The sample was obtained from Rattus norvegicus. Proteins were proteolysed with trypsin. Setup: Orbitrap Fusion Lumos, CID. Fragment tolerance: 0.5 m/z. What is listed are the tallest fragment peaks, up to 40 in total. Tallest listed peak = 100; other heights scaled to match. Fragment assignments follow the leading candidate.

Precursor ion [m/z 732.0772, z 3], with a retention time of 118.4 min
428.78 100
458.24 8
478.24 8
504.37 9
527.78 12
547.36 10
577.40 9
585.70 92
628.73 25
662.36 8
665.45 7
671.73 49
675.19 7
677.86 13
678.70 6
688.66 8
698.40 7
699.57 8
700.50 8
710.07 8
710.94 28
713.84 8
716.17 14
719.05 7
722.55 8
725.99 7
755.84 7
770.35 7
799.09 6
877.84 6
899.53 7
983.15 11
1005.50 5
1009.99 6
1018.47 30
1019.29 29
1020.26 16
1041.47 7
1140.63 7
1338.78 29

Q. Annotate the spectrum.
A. y6 = 1041.47; y7 = 1140.63; y9 = 1338.78; b4^2+ = 428.78; b5^2+ = 478.24; b6^2+ = 527.78; b7^2+ = 577.40; b8^3+ = 504.37; b9^3+ = 547.36; b10^3+ = 585.70; b11^3+ = 628.73; b12^3+ = 671.73

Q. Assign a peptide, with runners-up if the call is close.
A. [TMT6plex]-GK[TMT6plex]PDVVVK[TMT6plex]EDEEY
Est. probability: 99%

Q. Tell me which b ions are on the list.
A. b4, b5, b6, b7, b8, b9, b10, b11 and b12.

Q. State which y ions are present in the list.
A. y6, y7 and y9.